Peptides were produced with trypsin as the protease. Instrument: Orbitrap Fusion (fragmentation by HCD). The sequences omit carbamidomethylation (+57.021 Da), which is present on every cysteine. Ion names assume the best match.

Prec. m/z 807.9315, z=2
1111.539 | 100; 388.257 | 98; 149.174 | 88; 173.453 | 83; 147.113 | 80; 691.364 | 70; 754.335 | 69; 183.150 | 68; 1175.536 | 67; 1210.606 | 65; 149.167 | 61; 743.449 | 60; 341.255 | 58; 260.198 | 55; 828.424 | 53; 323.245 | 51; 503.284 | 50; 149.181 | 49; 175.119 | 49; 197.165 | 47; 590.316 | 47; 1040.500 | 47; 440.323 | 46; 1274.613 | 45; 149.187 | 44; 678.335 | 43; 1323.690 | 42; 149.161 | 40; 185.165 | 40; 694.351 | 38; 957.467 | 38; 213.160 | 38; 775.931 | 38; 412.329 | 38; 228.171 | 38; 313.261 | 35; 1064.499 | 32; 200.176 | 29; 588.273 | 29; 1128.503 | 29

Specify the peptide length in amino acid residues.
Residue count: 15.

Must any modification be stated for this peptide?
Yes. Reportable: oxidation on M6 and deamidation on N11.

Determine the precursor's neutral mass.
By the relation M = (m/z − 1.00728) × 2, M is 1613.848 Da.

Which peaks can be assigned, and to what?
{"y1+ +K": 147.113, "y2+ +I": 260.198, "y4+ +GA": 388.257, "y5+ +N(deam)": 503.284, "y6+ +S": 590.316, "y7+ +T": 691.364, "y8+ +H": 828.424, "y9+ +E": 957.467, "y11+ +AM(ox)": 1175.536, "y11++": 588.273, "y12+ +V": 1274.613, "y13++ +I": 694.351, "b2+ +KV": 228.171, "b3+ +I": 341.255, "b4+ +V": 440.323, "b13++": 678.335, "y10-CH4SO+": 1040.500, "y11-CH4SO+": 1111.539, "y12-CH4SO+": 1210.606, "y13-CH4SO+": 1323.690, "b3-H2O+": 323.245, "a2+": 200.176, "a3+": 313.261, "a4+": 412.329, "precursor-CH4SO++": 775.931, "internal VI-CO": 185.165, "internal VI": 213.160}

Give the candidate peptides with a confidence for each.
KVIVAM(ox)EHTSN(deam)GAIK
Confidence in the match: firm, 98%

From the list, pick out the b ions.
b2, b3, b4 and b13.